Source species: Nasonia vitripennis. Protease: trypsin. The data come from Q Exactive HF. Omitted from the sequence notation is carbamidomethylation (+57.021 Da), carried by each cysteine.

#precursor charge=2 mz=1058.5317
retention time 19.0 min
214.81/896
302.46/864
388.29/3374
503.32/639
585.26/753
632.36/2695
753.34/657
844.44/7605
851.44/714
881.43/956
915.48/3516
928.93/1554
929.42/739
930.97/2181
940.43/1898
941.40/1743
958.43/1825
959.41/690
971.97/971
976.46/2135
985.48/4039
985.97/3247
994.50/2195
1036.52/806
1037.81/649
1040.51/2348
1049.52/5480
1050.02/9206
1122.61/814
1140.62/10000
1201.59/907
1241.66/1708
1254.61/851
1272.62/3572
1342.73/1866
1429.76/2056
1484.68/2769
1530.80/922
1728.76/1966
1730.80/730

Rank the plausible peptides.
AGQGTGNTSTTPKAPDEDKIK
How sure: confident

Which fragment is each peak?
388.29: y3 | 503.32: y4 | 632.36: y5 | 844.44: y7 | 915.48: y8 | 1140.62: y10 | 1241.66: y11 | 1342.73: y12 | 1429.76: y13 | 1530.80: y14 | 851.44: y16 2+ | 994.50: y19 2+ | 1201.59: b13 | 1272.62: b14 | 1484.68: b16 | 1728.76: b18 | 928.93: b19 2+ | 985.48: b20 2+ | 1122.61: y10-H2O | 985.97: y19-NH3 2+ | 958.43: b11-H2O | 959.41: b11-NH3 | 1254.61: b14-H2O | 976.46: b20-H2O 2+ | 1049.52: precursor-H2O 2+ | 1050.02: precursor-NH3 2+ | 585.26: int. PDEDK

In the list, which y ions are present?
y3, y4, y5, y7, y8, y10, y11, y12, y13, y14, y16 and y19.